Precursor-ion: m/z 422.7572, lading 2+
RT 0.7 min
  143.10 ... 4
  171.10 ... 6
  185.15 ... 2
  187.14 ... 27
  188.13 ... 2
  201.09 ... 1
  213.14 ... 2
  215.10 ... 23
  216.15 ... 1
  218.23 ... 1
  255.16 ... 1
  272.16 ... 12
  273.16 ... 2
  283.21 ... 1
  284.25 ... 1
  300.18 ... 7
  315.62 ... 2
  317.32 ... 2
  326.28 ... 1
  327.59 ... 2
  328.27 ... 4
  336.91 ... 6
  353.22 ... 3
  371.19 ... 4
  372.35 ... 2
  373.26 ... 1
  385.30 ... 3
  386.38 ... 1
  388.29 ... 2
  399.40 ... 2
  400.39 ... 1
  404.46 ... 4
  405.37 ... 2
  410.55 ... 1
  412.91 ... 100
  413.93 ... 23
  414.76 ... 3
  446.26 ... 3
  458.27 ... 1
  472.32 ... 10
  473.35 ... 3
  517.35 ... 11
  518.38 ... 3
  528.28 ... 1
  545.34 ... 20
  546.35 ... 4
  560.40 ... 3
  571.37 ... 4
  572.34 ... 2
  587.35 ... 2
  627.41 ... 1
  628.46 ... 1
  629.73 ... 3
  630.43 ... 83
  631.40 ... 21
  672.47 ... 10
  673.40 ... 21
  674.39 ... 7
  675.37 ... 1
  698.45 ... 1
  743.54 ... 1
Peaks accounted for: y5 = 517.35; y6 +I = 630.43; b2 +TL = 215.10; b3 +I = 328.27; y4-NH3 = 371.19; a2 = 187.14; y5 isotope = 518.38; y6 isotope = 631.40
Sequence: TLIEAVAK
Confidence in the match: secure, 99%
Mods: none | Mass error: -7.9 ppm | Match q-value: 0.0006

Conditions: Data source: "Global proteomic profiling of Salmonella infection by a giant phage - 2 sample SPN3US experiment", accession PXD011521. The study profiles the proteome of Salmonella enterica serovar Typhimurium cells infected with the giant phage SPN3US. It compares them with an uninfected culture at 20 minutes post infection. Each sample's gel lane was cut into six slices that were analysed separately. The proteins underwent trypsin digestion. For these measurements the instrument was LTQ Orbitrap Velos. Expect fragment mass errors of up to 0.5 m/z.